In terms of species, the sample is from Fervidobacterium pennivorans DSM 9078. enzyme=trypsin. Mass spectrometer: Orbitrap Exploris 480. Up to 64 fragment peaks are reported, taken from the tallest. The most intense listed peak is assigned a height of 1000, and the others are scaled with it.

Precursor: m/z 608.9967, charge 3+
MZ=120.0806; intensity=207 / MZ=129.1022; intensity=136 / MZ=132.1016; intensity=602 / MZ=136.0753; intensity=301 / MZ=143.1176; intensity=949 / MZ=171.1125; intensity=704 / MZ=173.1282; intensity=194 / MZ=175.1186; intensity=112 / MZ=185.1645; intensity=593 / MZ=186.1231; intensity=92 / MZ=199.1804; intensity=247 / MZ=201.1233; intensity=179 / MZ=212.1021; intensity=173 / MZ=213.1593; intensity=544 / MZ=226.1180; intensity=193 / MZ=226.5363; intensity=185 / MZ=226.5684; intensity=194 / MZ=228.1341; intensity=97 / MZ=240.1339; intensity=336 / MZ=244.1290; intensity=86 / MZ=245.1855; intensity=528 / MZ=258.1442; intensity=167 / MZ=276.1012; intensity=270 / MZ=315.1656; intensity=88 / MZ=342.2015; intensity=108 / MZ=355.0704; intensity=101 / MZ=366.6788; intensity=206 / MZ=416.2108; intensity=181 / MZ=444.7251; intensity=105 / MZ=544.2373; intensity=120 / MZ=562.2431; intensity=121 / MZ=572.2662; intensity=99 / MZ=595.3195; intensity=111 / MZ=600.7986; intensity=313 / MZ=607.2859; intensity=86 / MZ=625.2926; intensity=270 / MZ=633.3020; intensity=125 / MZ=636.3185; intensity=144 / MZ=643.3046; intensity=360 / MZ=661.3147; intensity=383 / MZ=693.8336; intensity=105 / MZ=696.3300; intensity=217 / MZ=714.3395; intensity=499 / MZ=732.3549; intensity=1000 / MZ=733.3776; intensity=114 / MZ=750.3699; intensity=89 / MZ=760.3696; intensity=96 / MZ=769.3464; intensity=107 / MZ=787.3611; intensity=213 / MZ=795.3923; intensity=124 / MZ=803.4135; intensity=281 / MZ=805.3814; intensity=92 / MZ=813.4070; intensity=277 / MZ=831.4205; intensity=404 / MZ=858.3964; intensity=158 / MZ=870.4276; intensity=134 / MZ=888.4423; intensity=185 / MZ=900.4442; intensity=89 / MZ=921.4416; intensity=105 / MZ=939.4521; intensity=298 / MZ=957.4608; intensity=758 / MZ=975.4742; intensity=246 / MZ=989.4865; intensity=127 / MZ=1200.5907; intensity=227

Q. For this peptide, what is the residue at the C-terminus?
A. That is arginine (R).

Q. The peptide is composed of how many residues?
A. 16 residues long.

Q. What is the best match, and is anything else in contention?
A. IVIIDAPNWAHYSAVR 99%

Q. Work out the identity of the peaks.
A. imm(Y) (136.0753) | y1 (175.1186) | a2 (185.1645) | b2 (213.1593) | y5 (595.3195) | y10++ (600.7986) | y11++ (636.3185) | y12++ (693.8336) | y13++ (750.3699) | y7 (803.4135) | y8 (989.4865) | y10 (1200.5907)

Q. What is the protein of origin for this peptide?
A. Endoglucanase (Ferpe_1841, H9UEE9), residues 210 to 225.

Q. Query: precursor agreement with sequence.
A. The calculated m/z comes out at 608.9967, for an error of 0.0 ppm.

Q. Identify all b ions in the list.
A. b2.